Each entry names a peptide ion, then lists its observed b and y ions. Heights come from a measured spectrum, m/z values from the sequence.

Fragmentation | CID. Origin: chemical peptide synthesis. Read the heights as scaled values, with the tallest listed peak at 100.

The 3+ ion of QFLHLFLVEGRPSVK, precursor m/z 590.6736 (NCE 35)
pk 167.110 1 (y3++),
pk 246.181 3 (y2),
pk 276.134 7 (b2),
pk 320.184 1 (b5++),
pk 322.198 38 (y6++),
pk 333.213 1 (y3),
pk 386.719 16 (y7++),
pk 389.218 5 (b3),
pk 393.719 1 (b6++),
pk 430.266 14 (y4),
pk 436.253 20 (y8++),
pk 450.261 3 (b7++),
pk 492.795 16 (y9++),
pk 526.277 7 (b4),
pk 564.316 6 (b9++),
pk 566.330 62 (y10++),
pk 586.367 6 (y5),
pk 622.872 61 (y11++),
pk 639.361 3 (b5),
pk 643.389 31 (y6),
pk 691.401 60 (y12++),
pk 719.404 6 (b12++),
pk 747.943 100 (y13++),
pk 762.920 6 (b13++),
pk 772.431 53 (y7),
pk 786.430 3 (b6),
pk 812.454 26 (b14++),
pk 821.477 10 (y14++),
pk 871.500 21 (y8),
pk 899.514 2 (b7),
pk 984.584 7 (y9),
pk 998.582 1 (b8),
pk 1127.625 1 (b9),
pk 1131.652 1 (y10)

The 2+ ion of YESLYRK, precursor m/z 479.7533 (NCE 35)
pk 147.113 2 (y1),
pk 290.184 1 (y4++),
pk 293.113 29 (b2),
pk 303.214 3 (y2),
pk 333.700 16 (y5++),
pk 380.145 7 (b3),
pk 398.222 9 (y6++),
pk 406.701 3 (b6++),
pk 466.277 16 (y3),
pk 493.229 1 (b4),
pk 579.361 11 (y4),
pk 656.293 1 (b5),
pk 666.393 100 (y5),
pk 795.436 7 (y6),
pk 812.394 9 (b6)

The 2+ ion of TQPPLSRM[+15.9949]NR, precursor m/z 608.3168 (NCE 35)
pk 175.119 3 (y1),
pk 230.114 16 (b2),
pk 289.162 4 (y2),
pk 327.166 2 (b3),
pk 340.169 1 (y5++),
pk 396.711 2 (y6++),
pk 424.219 2 (b4),
pk 436.197 8 (y3),
pk 445.237 3 (y7++),
pk 464.239 22 (b8++),
pk 493.764 100 (y8++),
pk 521.261 1 (b9++),
pk 537.303 6 (b5),
pk 557.793 6 (y9++),
pk 592.298 8 (y4),
pk 679.330 2 (y5),
pk 780.436 7 (b7),
pk 792.414 1 (y6),
pk 889.467 6 (y7),
pk 927.472 3 (b8),
pk 986.520 15 (y8),
pk 1041.515 12 (b9)

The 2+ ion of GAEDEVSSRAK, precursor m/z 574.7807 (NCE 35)
pk 218.150 4 (y2),
pk 258.108 4 (b3),
pk 274.661 1 (y5++),
pk 324.195 3 (y6++),
pk 373.135 11 (b4),
pk 374.251 10 (y3),
pk 388.717 10 (y7++),
pk 446.230 31 (y8++),
pk 461.283 20 (y4),
pk 466.209 5 (b9++),
pk 501.728 36 (b10++),
pk 502.178 36 (b5),
pk 510.751 35 (y9++),
pk 548.315 100 (y5),
pk 601.246 5 (b6),
pk 647.383 60 (y6),
pk 688.278 3 (b7),
pk 775.310 1 (b8),
pk 776.426 36 (y7),
pk 891.453 24 (y8),
pk 931.412 13 (b9),
pk 1002.449 16 (b10),
pk 1020.496 13 (y9),
pk 1091.533 1 (y10)

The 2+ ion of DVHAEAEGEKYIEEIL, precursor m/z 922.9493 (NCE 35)
pk 352.162 2 (b3),
pk 374.229 1 (y3),
pk 405.175 1 (b8++),
pk 423.199 1 (b4),
pk 503.271 1 (y4),
pk 533.744 1 (b10++),
pk 547.292 1 (y9++),
pk 552.241 4 (b5),
pk 611.814 1 (y10++),
pk 615.275 2 (b11++),
pk 616.355 1 (y5),
pk 623.278 5 (b6),
pk 647.332 1 (y11++),
pk 671.817 4 (b12++),
pk 736.339 6 (b13++),
pk 747.372 1 (y13++),
pk 752.321 9 (b7),
pk 779.419 2 (y6),
pk 800.860 87 (b14++),
pk 809.342 3 (b8),
pk 815.902 5 (y14++),
pk 857.402 100 (b15++),
pk 865.436 6 (y15++),
pk 907.513 2 (y7),
pk 938.385 11 (b9),
pk 1036.556 1 (y8),
pk 1066.480 4 (b10),
pk 1093.578 3 (y9),
pk 1222.620 2 (y10),
pk 1229.543 3 (b11),
pk 1293.657 2 (y11),
pk 1342.627 10 (b12),
pk 1422.700 1 (y12),
pk 1471.670 5 (b13),
pk 1493.737 2 (y13),
pk 1600.713 2 (b14),
pk 1630.796 1 (y14),
pk 1713.797 1 (b15)

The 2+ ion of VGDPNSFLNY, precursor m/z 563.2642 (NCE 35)
pk 182.081 30 (y1),
pk 272.124 4 (b3),
pk 296.124 37 (y2),
pk 369.177 1 (b4),
pk 409.208 21 (y3),
pk 483.220 11 (b5),
pk 556.277 7 (y4),
pk 570.252 4 (b6),
pk 643.309 10 (y5),
pk 717.320 35 (b7),
pk 757.352 2 (y6),
pk 830.404 100 (b8),
pk 854.404 4 (y7),
pk 944.447 49 (b9)

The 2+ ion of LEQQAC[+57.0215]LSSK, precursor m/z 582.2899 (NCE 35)
pk 234.145 12 (y2),
pk 243.134 30 (b2),
pk 297.649 1 (y5++),
pk 321.177 48 (y3),
pk 333.168 1 (y6++),
pk 371.193 18 (b3),
pk 397.197 2 (y7++),
pk 434.261 30 (y4),
pk 461.227 100 (y8++),
pk 499.251 17 (b4),
pk 525.748 11 (y9++),
pk 570.288 20 (b5),
pk 594.292 60 (y5),
pk 665.329 74 (y6),
pk 730.319 9 (b6),
pk 793.387 65 (y7),
pk 843.403 23 (b7),
pk 921.446 86 (y8),
pk 930.435 12 (b8),
pk 1017.467 4 (b9),
pk 1050.488 4 (y9)

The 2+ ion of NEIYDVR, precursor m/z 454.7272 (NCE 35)
pk 175.119 3 (y1),
pk 244.093 50 (b2),
pk 274.187 8 (y2),
pk 276.642 1 (y4++),
pk 333.184 9 (y5++),
pk 357.177 59 (b3),
pk 389.214 12 (y3),
pk 397.706 2 (y6++),
pk 520.240 5 (b4),
pk 552.278 100 (y4),
pk 635.267 4 (b5),
pk 665.362 100 (y5),
pk 734.336 1 (b6),
pk 794.404 1 (y6)

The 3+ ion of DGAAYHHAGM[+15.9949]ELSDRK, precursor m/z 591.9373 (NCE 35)
pk 173.056 4 (b2),
pk 209.624 1 (y3++),
pk 244.093 23 (b3),
pk 253.140 1 (y4++),
pk 303.214 23 (y2),
pk 308.130 1 (b6++),
pk 309.682 2 (y5++),
pk 315.130 11 (b4),
pk 374.203 2 (y6++),
pk 376.659 2 (b7++),
pk 412.178 5 (b8++),
pk 418.241 6 (y3),
pk 440.688 8 (b9++),
pk 447.721 5 (y7++),
pk 476.232 14 (y8++),
pk 478.193 9 (b5),
pk 505.273 36 (y4),
pk 511.750 26 (y9++),
pk 514.206 17 (b10++),
pk 578.727 21 (b11++),
pk 580.280 64 (y10++),
pk 615.252 10 (b6),
pk 618.357 13 (y5),
pk 635.269 18 (b12++),
pk 648.809 54 (y11++),
pk 678.786 13 (b13++),
pk 730.341 90 (y12++),
pk 736.299 26 (b14++),
pk 747.400 10 (y6),
pk 752.311 13 (b7),
pk 765.860 100 (y13++),
pk 801.378 17 (y14++),
pk 814.350 25 (b15++),
pk 823.348 17 (b8),
pk 829.889 13 (y15++),
pk 880.370 4 (b9),
pk 894.435 6 (y7),
pk 951.456 7 (y8),
pk 1022.494 4 (y9),
pk 1027.405 2 (b10),
pk 1156.448 1 (b11),
pk 1159.552 3 (y10),
pk 1269.532 1 (b12)